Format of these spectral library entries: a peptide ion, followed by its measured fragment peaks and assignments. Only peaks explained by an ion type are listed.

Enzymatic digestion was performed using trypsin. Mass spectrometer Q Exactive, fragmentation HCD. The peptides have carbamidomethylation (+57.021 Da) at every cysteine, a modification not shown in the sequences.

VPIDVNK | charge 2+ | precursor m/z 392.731
129.102;49 <y1-H2O+>,
130.086;16 <y1-NH3+>,
147.113;27 <y1+>,
169.134;15 <a2+>,
197.129;8 <b2+>,
244.132;8 <y2-NH3+>,
261.156;22 <y2+>,
326.171;25 <int(PID)>,
334.683;4 <y6-NH3++>,
343.198;100 <y6++>,
360.226;16 <y3+>,
397.245;7 <a4+>,
425.239;15 <b4+>,
475.252;46 <y4+>,
539.280;5 <int(PIDVN)>,
588.335;43 <y5+>,
685.390;44 <y6+>
Est. probability: 99%

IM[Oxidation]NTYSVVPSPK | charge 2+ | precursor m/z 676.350
129.102;6 <y1-H2O+>,
136.076;9 <imm(Y)>,
147.113;6 <y1+>,
185.093;4 <int(PS)>,
197.129;16 <b2-CH4SO+>,
198.088;6 <int(NT-H2O)>,
216.099;5 <int(NT)>,
226.155;9 <y2-H2O+>,
244.166;60 <y2+>,
261.126;35 <b2+>,
262.085;17 <int(M[Oxidation]N)>,
311.172;4 <b3-CH4SO+>,
331.198;12 <y3+>,
345.124;6 <int(M[Oxidation]NT-H2O)>,
363.134;8 <int(M[Oxidation]NT)>,
375.169;8 <b3+>,
379.164;5 <int(NTY)>,
410.240;29 <y4-H2O+>,
428.250;100 <y4+>,
458.207;6 <b4-H2O+>,
476.215;6 <b4+>,
480.265;5 <y9-H2O++>,
527.319;22 <y5+>,
626.385;7 <y6+>,
644.346;8 <prec-CH4SO++>,
713.420;36 <y7+>,
761.382;3 <b7-CH4SO+>,
876.488;34 <y8+>,
977.540;18 <y9+>,
1074.543;11 <y10-NH3+>,
1091.572;49 <y10+>
Est. probability: 99%

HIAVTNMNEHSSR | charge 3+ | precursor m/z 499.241
104.053;16 <imm(M)>,
110.071;100 <imm(H)>,
143.117;18 <int(AV-CO)>,
171.113;12 <int(AV)>,
175.119;15 <y1+>,
185.128;14 <int(IA)>,
223.156;75 <a2+>,
243.624;12 <y4++>,
251.149;25 <b2+>,
304.177;10 <b3-H2O+>,
349.183;24 <y3+>,
421.257;12 <b4+>,
486.242;19 <y4+>,
538.234;16 <y9++>,
615.276;14 <y5+>,
636.344;9 <b6+>,
711.320;8 <y6-H2O+>,
729.324;36 <y6+>,
860.368;15 <y7+>,
974.417;14 <y8+>,
1075.449;16 <y9+>
Est. probability: 99%